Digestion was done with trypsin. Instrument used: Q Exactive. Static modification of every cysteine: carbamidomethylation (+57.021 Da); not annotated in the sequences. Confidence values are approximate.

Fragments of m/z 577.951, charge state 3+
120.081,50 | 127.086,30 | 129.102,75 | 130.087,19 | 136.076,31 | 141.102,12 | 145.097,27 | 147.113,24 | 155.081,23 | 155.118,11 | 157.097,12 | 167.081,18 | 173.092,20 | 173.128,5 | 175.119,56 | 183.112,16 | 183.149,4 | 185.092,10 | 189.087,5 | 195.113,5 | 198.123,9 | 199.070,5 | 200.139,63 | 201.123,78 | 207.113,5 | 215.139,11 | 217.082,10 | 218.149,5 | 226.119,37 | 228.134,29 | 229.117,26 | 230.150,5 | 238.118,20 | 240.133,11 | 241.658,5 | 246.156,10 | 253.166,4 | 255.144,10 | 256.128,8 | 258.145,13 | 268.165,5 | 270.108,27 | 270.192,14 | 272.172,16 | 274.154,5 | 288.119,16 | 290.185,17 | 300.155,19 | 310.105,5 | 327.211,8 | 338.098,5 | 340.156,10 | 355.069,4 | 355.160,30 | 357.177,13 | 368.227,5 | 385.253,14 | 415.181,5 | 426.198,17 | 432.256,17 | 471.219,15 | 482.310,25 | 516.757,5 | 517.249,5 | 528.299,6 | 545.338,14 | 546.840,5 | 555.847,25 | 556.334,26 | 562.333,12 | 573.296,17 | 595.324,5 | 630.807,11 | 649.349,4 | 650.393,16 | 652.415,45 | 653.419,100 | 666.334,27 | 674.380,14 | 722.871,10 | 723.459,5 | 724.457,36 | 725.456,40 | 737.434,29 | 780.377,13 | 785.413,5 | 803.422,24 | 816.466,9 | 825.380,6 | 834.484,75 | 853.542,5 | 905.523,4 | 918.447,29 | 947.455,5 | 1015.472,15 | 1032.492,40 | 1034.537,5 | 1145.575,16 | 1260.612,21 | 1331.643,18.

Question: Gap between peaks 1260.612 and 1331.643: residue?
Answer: Taking the difference yields 71.031, in agreement with alanine (A), residue mass 71.037.

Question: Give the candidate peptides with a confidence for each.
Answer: ATDIADLNDEELREK 0.99

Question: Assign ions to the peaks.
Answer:
| m/z | ion |
|---|---|
| 147.11 | y1 |
| 432.26 | y3 |
| 545.34 | y4 |
| 674.38 | y5 |
| 803.42 | y6 |
| 918.45 | y7 |
| 1032.49 | y8 |
| 516.76 | y8++ |
| 1145.58 | y9 |
| 573.30 | y9++ |
| 1260.61 | y10 |
| 630.81 | y10++ |
| 1331.64 | y11 |
| 666.33 | y11++ |
| 722.87 | y12++ |
| 780.38 | y13++ |
| 173.09 | b2 |
| 288.12 | b3 |
| 129.10 | y1-H2O |
| 130.09 | y1-NH3 |
| 258.15 | y2-H2O |
| 785.41 | y6-H2O |
| 1015.47 | y8-NH3 |
| 155.08 | b2-H2O |
| 270.11 | b3-H2O |
| 145.10 | a2 |
| 300.16 | int(DIA) |
| 415.18 | int(DIAD) |

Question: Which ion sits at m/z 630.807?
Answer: m/z 630.807 represents y10++, namely the last 10 residues (DLNDEELREK), charge 2+.

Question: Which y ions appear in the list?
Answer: y1, y3, y4, y5, y6, y7, y8, y9, y10, y11, y12 and y13.

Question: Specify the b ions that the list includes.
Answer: b2 and b3.